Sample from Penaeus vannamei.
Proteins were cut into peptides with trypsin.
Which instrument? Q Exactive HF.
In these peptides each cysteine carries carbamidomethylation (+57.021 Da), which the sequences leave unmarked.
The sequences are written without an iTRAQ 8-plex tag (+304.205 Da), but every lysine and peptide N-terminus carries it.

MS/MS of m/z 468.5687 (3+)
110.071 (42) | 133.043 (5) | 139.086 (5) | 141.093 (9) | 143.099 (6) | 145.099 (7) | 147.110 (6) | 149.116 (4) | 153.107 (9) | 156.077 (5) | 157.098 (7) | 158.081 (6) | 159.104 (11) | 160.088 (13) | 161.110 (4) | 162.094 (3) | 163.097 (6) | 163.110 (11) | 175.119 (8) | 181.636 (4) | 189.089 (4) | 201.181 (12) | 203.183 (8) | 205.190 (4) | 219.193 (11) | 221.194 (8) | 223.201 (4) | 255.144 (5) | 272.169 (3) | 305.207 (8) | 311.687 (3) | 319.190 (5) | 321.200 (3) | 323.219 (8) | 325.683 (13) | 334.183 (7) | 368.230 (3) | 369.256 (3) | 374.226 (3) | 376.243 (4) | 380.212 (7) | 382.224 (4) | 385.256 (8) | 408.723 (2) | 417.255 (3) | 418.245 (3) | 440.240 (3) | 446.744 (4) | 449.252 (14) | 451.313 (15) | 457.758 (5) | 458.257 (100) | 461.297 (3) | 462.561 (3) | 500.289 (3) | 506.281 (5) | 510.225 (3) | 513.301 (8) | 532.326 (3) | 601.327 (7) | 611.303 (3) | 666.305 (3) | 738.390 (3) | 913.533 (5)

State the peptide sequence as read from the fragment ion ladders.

In neutral form, the 3+ precursor at m/z 468.5687 has a mass of 1402.684 Da.

y ladder, read from the C-terminal end, beginning with water plus a proton (19.018):
y1 175.119: +156.101 = R
y2 272.169: +97.050 = P
y3 385.256: +113.087 = L/I
y4 500.289: +115.033 = D
y5 601.327: +101.038 = T
y6 738.390: +137.063 = H
Final y -> MH+: 665.30 = a gap, not read here

What the steps support is (665.30 Da)HTDLPR; they leave the rest open. Mass does not tell L from I, so L stands for either.

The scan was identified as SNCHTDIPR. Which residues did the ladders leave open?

[iTRAQ8plex]-SNC[Carbamidomethyl] accounts for the 665.30 gap (calc. 665.311).
Its calculated mass is 1402.693 Da, and the precursor gives 1402.684.

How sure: high, 99%
Peak assignments: imm. H (110.071) | imm. C(cam) (133.043) | y1 (175.119) | y2-NH3 (255.144) | y2 (272.169) | y3-NH3 (368.230) | y3 (385.256) | precursor-H2O^3 (462.561) | y4 (500.289) | b2 (506.281) | b6^2 (510.225) | y5 (601.327) | y6 (738.390)